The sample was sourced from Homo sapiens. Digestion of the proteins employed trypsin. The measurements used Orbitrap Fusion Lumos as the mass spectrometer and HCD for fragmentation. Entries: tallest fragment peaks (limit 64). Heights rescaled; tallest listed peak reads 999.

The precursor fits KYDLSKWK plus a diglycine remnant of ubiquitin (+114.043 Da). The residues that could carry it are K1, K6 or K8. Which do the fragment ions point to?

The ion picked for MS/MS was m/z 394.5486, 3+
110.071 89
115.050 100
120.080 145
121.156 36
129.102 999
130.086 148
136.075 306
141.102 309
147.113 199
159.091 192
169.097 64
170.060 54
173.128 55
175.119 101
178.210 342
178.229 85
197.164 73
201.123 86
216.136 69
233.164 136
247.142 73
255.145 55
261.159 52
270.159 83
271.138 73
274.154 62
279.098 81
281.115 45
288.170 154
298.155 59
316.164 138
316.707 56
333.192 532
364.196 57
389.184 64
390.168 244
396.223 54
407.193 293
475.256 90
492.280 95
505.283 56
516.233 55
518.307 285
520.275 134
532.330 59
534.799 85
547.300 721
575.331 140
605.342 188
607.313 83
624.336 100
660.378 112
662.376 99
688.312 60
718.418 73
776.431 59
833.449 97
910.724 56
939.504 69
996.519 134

y1+ at 147.113 and y2+ at 333.192 will fit K6 but will not fit K8. What is seen for y3++ at 288.170, b3+ at 407.193 and y3+ at 575.331 fits K6 and does not fit K1. It sits on K6: KYDLSK[+114.0429]WK.

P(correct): 99%
Identified fragments: [(129.10, "y1-H2O+"), (333.19, "y2+"), (136.08, "immonium Y"), (407.19, "b3+"), (390.17, "b3-NH3+"), (147.11, "y1+"), (159.09, "immonium W"), (288.17, "y3++"), (130.09, "y1-NH3+"), (575.33, "y3+"), (316.16, "y2-NH3+"), (520.28, "b4+"), (492.28, "a4+"), (607.31, "b5+"), (389.18, "b3-H2O+"), (274.15, "b2-H2O+")]